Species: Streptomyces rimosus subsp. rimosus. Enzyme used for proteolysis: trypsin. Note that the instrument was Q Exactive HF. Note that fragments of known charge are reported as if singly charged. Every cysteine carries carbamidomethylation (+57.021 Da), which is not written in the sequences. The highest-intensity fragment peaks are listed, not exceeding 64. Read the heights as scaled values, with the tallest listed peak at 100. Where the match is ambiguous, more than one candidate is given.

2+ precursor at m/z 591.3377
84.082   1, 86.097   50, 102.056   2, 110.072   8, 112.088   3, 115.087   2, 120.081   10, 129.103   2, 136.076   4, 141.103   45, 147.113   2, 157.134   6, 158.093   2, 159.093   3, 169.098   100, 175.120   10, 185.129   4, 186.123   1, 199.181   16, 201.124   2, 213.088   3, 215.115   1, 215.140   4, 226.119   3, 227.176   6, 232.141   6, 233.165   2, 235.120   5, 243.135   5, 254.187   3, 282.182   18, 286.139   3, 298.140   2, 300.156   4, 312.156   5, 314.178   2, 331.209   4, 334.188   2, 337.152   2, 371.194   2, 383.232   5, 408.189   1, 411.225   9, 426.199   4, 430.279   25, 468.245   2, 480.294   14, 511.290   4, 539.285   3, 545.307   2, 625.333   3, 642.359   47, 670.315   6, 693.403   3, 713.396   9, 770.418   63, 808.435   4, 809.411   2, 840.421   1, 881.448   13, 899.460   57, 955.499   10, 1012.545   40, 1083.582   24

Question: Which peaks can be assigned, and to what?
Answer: y1 +K (147.113) | y4 +PHV (480.294) | y6 +NV (693.403) | y7 +D (808.435) | y8 +F (955.499) | b2 +LL (227.176) | y1-H2O (129.103) | a2 (199.181) | imm. K-NH3 (84.082) | imm. L/I (86.097) | imm. H (110.072) | imm. F (120.081)

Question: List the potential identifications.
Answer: LLFDNVPHVK (99%)

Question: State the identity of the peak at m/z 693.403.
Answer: m/z 693.403 corresponds to y6, i.e. the last 6 residues (NVPHVK), charge 1+.

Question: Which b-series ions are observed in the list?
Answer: b2.